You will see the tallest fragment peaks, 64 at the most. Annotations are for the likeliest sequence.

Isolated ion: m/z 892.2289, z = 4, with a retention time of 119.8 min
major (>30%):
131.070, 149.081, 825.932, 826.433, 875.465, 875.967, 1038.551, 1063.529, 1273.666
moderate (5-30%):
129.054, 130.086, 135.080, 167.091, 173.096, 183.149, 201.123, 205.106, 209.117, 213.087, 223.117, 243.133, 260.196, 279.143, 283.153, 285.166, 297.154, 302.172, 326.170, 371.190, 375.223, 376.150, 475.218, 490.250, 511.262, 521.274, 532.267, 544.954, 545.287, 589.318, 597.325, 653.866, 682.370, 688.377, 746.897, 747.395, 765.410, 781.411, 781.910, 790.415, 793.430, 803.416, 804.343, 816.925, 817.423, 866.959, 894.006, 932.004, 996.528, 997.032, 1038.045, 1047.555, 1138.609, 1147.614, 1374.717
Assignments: 130.09 y1-NH3, 201.12 internal-TV, 243.13 internal-LE, 260.20 y2, 285.17 b2, 302.17 internal-TVT, 375.22 y3, 376.15 internal-PYD, 475.22 internal-PYDV, 490.25 y4, 511.26 b4, 532.27 y9++, 589.32 y5, 597.33 b11++, 653.87 b12++, 682.37 b13++, 746.90 b14++, 747.40 b14++ isotope, 781.41 b15-H2O++, 781.91 b15-H2O++ isotope, 790.42 b15++, 793.43 b7, 803.42 y7, 816.93 b16-H2O++, 817.42 b16-NH3++, 825.93 b16++, 826.43 b16++ isotope, 866.96 b17-NH3++, 875.47 b17++, 875.97 b17++ isotope, 932.00 b18++, 996.53 b19++, 997.03 b19++ isotope, 1038.05 b20-H2O++, 1038.55 b20-H2O++ isotope, 1063.53 y9, 1273.67 y11, 1374.72 y12
Matches:
1. RQPEGPKPGFVLGESAVLETVTPIPYDVVN[Deamidated]DLK: fairly high
Molecular formula: C162H257N39O51; Precursor mass error: +4.2 ppm; Bonds covered: 20 of 32; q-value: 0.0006; From protein: 60S ribosomal protein L21 (AXG93_3893s1150, A0A176WA97); Location: 130-162; Precursor neutral mass: 3564.886 Da; Residues whose order the peaks leave open: R1-Q2, P3-E4, G5-K7, P8-V11, T20-V21, P23-I24, P25-Y26, D27-V28, L32-K33

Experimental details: Sample from Marchantia polymorpha. The peptides result from digestion with trypsin. Fragmentation: HCD; instrument: Orbitrap Exploris 480.